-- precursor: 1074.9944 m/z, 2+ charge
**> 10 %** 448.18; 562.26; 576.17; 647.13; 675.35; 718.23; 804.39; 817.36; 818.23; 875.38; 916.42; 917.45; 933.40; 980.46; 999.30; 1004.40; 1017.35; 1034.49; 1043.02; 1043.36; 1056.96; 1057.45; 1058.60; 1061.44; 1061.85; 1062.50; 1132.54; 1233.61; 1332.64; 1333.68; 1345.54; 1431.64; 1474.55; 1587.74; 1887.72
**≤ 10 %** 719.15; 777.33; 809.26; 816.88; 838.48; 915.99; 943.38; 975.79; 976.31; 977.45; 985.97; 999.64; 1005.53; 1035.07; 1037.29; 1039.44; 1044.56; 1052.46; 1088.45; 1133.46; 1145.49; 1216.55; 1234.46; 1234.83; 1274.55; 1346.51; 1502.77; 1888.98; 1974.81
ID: (ac)-M(ox)EEAGAAVVTAGEAELNWSR [0.99]
Modifications: acetylation on the N-terminus and oxidation on M1 | Molecular formula: C90H141N25O34S | Cleavages seen: 16 of 19 | Source protein: Leucine-rich repeat-containing protein 58 (LRRC58, Q96CX6) | Location: 1-20 | Observed mass: 2147.974 Da
Fragment ions:
y9+ 1061.44
b8+ 817.36
b9+ 916.42
y11+ 1233.61
y4+ 562.26
b7+ 718.23
y6+ 804.39
y12+ 1332.64
y10+ 1132.54
b6+ 647.13
y7+ 875.38
b16+ 1587.74
b10+ 1017.35
y5+ 675.35
b5+ 576.17
b9+ isotope 917.45
y19++ 980.46
y3+ or b3+ 448.18
b15+ 1474.55
y13+ 1431.64
y12+ isotope 1333.68
b8+ isotope 818.23
y8+ 1004.40
b14+ 1345.54
b18+ 1887.72
y8+ isotope 1005.53
b7+ isotope 719.15
y10+ isotope 1133.46
y18++ 915.99
y11-NH3+ 1216.55
y11+ isotope 1234.46
b19+ 1974.81
b11+ 1088.45
b13+ 1274.55
b14+ isotope 1346.51
b12+ 1145.49
y14+ 1502.77

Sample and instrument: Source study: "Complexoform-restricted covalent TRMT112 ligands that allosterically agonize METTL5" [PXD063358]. This sample is of Homo sapiens origin. Experimental condition: strain: Ramos; material: cells; extract: streptavidin enrichment of probe-labelled proteins (protein-directed ABPP); method: TMT multiplex, MS3, Orbitrap; multiplexed conditions: DMSO or competitors FWG-1A, FWG-1B, FWG-2A, FWG-2B (50 µM, 3 h) followed by alkyne probes FWG-3A, FWG-3B, FWG-4A, FWG-4B (10 µM, 1 h); fraction: 04. Proteins were cut into peptides with trypsin. Peptides were fragmented with CID. The fragment scans are low resolution (about ±0.5 m/z).